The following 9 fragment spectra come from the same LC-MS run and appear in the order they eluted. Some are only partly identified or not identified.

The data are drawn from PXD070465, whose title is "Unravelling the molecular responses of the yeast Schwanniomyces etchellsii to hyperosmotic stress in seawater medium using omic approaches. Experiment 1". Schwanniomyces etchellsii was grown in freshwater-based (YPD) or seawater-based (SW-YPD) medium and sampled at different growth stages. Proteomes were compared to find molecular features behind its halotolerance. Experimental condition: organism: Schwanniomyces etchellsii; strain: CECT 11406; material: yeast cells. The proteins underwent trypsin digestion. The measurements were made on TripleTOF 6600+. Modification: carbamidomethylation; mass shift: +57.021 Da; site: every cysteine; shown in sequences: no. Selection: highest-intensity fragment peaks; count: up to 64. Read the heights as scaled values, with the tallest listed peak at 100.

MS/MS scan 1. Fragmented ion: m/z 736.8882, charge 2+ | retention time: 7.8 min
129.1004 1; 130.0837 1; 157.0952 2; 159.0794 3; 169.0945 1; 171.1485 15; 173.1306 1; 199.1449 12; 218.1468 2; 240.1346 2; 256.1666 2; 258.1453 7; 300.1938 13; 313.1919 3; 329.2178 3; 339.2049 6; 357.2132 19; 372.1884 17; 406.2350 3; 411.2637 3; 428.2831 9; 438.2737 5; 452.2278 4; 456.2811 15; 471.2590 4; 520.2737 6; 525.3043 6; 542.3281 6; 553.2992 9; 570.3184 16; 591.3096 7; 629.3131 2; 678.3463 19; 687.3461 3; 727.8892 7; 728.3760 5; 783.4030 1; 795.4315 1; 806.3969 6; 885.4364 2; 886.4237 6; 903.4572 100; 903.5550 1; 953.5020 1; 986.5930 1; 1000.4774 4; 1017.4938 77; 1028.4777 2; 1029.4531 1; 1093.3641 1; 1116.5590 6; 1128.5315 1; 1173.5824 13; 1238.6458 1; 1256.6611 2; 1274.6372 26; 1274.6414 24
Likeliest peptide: VVTGVNPQSANSTAK
Reliability: 0.99
Matched peaks:
y9	903.4572
y10	1017.4938
y13	1274.6372
y7	678.3463
b4	357.2132
internal TGVN	372.1884
b6	570.3184
b5	456.2811
a2	171.1485
b3	300.1938
y12	1173.5824
b2	199.1449
a5	428.2831
b6-NH3	553.2992
internal VTG	258.1453
y6	591.3096
precursor-H2O^2	727.8892
b4-H2O	339.2049
y5	520.2737
y9-NH3	886.4237
y8	806.3969
a6	542.3281
y11	1116.5590
b5-H2O	438.2737
precursor-NH3^2	728.3760
y9^2	452.2278
y10-NH3	1000.4774
a4	329.2178
y4	406.2350
y14^2	687.3461
y13-NH3^2	629.3131
y2	218.1468
internal GV	157.0952
internal VTG-H2O	240.1346
y9-H2O	885.4364
y1-H2O	129.1004
y1-NH3	130.0837
b8	795.4315
b10	953.5020

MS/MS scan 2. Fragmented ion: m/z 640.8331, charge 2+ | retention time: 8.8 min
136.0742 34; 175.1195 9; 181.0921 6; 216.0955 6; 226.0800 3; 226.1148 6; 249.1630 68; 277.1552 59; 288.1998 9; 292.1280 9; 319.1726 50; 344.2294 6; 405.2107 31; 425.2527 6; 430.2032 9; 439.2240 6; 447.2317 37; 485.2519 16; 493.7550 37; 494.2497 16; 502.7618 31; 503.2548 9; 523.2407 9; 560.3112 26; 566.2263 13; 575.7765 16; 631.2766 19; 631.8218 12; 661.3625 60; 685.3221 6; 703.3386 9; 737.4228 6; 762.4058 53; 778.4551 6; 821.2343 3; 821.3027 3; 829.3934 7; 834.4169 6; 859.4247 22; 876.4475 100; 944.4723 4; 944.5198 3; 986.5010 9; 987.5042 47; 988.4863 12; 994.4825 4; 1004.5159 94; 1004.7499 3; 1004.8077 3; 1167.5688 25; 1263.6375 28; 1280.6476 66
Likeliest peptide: IYQNTTLQGSR
Reliability: 0.99
Matched peaks:
y8	876.4475
y9	1004.5159
a2	249.1630
y6	661.3625
b2	277.1552
y7	762.4058
y3	319.1726
y9-NH3	987.5042
y4	447.2317
y9-H2O^2	493.7550
imm. Y	136.0742
b3	405.2107
y9^2	502.7618
y5	560.3112
y10	1167.5688
y8-NH3	859.4247
y9-NH3^2	494.2497
y10-NH3^2	575.7765
precursor-H2O^2	631.8218
y1	175.1195
internal YQ	292.1280
y4-NH3	430.2032
b6-H2O	703.3386
y9-H2O	986.5010
b8-H2O	944.4723

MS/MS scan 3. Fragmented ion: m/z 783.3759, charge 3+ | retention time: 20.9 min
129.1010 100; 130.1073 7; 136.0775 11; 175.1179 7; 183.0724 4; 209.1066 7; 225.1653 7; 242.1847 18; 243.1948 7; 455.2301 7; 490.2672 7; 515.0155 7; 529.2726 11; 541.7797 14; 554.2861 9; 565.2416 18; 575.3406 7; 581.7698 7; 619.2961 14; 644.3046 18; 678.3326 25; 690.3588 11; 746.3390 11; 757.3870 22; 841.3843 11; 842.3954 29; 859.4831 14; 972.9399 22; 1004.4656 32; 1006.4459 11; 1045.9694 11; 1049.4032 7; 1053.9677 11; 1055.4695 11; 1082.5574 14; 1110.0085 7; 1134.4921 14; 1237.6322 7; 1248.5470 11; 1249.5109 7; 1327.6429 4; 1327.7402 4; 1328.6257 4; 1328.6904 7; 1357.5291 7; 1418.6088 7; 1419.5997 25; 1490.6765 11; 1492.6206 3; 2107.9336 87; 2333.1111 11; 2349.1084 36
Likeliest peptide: IKYGIFHAGNNEYYICTER
Reliability: 0.90
Matched peaks:
y7	1004.4656
y5	678.3326
y4	565.2416
b2	242.1847
b7	859.4831
imm. Y	136.0775
y6	841.3843
y17^2	1053.9677
b13-NH3	1490.6765
y11	1418.6088
y1	175.1179
b12-NH3	1327.6429

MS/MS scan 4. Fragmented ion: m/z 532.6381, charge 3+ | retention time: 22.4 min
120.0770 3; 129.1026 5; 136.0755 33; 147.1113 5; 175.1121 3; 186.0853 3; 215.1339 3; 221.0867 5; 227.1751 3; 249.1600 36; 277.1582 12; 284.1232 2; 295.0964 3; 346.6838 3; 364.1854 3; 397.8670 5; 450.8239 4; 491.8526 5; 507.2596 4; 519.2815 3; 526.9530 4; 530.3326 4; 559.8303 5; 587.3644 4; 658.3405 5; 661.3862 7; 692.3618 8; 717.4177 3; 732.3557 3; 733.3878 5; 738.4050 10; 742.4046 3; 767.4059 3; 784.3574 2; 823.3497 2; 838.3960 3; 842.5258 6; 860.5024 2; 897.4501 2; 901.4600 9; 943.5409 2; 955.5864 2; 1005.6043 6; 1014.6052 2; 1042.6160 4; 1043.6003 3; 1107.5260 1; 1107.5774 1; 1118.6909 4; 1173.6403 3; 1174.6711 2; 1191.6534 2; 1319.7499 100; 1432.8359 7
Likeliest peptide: YISNLYVRPIVMK
Reliability: 0.99
Matched peaks:
y11	1319.7499
a2	249.1600
imm. Y	136.0755
b2	277.1582
y12	1432.8359
y7	842.5258
y8	1005.6043
y1	147.1113
y1-H2O	129.1026
y9^2	559.8303
precursor-NH3^3	526.9530
y5	587.3644
y9	1118.6909
b3	364.1854

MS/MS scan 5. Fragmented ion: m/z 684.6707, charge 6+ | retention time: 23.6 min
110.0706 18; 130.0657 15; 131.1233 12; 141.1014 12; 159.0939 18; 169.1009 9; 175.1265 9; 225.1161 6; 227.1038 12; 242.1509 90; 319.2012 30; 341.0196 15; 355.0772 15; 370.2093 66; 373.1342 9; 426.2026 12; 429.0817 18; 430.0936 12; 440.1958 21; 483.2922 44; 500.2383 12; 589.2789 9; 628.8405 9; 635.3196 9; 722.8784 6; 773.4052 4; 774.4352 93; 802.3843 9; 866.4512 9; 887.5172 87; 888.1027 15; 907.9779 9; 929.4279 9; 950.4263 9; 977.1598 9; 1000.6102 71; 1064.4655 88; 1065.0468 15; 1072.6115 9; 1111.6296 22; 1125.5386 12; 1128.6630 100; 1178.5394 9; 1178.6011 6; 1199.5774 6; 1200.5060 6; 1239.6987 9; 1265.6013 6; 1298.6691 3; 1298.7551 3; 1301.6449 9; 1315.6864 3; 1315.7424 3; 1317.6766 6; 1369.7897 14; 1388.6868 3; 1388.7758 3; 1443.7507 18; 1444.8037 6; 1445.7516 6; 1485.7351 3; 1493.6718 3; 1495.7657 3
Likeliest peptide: NGHGHVNYANIPAVMYTHPEVAWTGANEEQLKEQGIK
Reliability: 0.60
Other possibilities: other, probability 0.40
Matched peaks:
b10	1064.4655
b8^2	440.1958
imm. H	110.0706
imm. W	159.0939
y13	1443.7507
b11^2	589.2789
b22-NH3^2	1178.5394
b9	950.4263
y9	1072.6115
y11-NH3	1298.6691
y11	1315.6864

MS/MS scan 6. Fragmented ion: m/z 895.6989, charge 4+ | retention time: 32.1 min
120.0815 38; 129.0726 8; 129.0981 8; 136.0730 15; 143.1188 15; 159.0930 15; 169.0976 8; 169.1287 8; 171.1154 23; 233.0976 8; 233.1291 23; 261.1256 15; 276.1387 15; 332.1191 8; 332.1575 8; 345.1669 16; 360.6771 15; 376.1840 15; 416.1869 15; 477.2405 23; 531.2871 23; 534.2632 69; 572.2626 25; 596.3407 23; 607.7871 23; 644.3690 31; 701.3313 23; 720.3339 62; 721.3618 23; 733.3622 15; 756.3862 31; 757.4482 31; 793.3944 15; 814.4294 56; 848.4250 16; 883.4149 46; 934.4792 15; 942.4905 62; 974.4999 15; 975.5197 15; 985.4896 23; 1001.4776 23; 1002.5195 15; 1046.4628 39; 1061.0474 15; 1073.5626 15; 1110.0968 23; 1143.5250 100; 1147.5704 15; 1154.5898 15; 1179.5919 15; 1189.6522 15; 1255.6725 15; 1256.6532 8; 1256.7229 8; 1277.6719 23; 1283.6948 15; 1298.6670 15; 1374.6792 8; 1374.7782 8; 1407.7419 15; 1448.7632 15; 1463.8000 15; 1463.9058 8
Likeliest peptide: TDKVQELQPDPIVQLKDGDVFAPYYWGTNSR
Reliability: 0.90
Matched peaks:
y9	1143.5250
y5	534.2632
y6	720.3339
b8	942.4905
b7	814.4294
y7	883.4149
y8	1046.4628
imm. F	120.0815
y9^2	572.2626
internal PY-CO	233.1291
y4	477.2405
y10^2	607.7871
b20^2	1110.0968
imm. Y	136.0730
imm. W	159.0930
internal PY	261.1256
y6^2	360.6771
b10	1154.5898
b13	1463.8000
internal AP	169.0976
y24-H2O^2	1374.6792

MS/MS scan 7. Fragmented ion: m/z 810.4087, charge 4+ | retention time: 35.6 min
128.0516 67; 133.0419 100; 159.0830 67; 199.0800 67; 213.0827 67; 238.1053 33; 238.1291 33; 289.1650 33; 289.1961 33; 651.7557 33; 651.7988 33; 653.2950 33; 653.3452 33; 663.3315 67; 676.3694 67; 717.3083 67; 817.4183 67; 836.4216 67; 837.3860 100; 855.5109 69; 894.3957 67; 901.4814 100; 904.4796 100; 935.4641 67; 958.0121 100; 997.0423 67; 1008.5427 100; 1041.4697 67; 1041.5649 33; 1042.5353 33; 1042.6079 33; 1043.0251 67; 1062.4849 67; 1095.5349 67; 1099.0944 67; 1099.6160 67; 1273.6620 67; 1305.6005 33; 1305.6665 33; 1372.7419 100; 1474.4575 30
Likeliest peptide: KLESQYSVCQTIENWVENEKGVESIIR
Reliability: 0.60
Other possibilities: other, probability 0.40
Matched peaks:
y15^2	901.4814
y16^2	958.0121
y17^2	1008.5427
y12	1372.7419
b7	836.4216
b9	1095.5349
y11	1273.6620

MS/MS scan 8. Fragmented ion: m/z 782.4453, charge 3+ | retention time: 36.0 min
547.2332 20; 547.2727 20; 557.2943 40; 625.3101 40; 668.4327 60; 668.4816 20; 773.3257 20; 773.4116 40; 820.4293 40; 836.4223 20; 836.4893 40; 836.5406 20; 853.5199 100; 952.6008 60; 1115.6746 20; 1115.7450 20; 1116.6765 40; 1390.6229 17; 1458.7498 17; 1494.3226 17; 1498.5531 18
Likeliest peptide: VADKILSLQDFYVGQALPVLR
Reliability: 0.60
Other possibilities: other, probability 0.40
Matched peaks:
y8	853.5199
y6	668.4327
y9	952.6008
y8-NH3	836.4893
y10	1115.6746

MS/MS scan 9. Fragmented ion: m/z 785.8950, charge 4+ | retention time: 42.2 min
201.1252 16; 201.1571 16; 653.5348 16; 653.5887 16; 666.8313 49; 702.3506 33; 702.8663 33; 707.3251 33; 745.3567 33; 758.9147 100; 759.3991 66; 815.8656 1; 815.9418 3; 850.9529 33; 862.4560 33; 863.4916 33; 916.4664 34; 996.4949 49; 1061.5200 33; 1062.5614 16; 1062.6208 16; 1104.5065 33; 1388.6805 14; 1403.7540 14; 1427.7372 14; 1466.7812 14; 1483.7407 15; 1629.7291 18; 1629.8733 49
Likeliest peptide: KTGFDITVASECMAILALANSLQDMRER
Reliability: 0.90
Matched peaks:
y11^2	666.8313
y17^2	996.4949
y14	1629.8733
y16^2	916.4664
y12^2	702.3506
y15^2	850.9529
b8	862.4560
y19^2	1104.5065
b27^2	1483.7407